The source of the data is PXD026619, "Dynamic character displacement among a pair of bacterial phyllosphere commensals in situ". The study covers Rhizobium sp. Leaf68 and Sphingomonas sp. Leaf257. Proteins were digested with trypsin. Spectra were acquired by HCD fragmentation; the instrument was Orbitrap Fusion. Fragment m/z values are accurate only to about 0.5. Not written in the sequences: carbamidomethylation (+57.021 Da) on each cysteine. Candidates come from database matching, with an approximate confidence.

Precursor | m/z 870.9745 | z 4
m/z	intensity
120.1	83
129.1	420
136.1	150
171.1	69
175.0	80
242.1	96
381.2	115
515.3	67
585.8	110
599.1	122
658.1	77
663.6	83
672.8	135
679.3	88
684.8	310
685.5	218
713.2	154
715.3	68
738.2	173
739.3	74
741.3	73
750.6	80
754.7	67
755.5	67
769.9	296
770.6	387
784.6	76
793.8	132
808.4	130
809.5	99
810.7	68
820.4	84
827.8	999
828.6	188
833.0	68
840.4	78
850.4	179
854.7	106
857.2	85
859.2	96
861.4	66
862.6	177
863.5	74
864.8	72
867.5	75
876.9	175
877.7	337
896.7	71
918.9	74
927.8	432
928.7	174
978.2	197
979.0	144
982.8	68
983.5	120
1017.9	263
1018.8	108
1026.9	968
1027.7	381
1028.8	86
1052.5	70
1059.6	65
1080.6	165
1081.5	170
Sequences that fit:
1. LKPPFPAGAGLYGCPTTVN[+0.9840]NVESIAVAPTILRR | unlikely
2. LKPPFPAGAGLYGCPTTVNN[+0.9840]VESIAVAPTILRR | unlikely
Peak identities, taking the likeliest candidate: 120.1: F immonium, 136.1: Y immonium, 175.0: y1, 242.1: b2, 599.1: y11++, 663.6: y12++ or b6-NH3, 684.8: y19+++, 713.2: y13++, 715.3: b14++, 738.2: y20+++, 755.5: y6, 769.9: y14++, 808.4: b8, 827.8: y15++, 861.4: b9-H2O, 864.8: b17++, 876.9: y16++, 927.8: y17++, 978.2: y18++, 1026.9: y19++, 1080.6: y31+++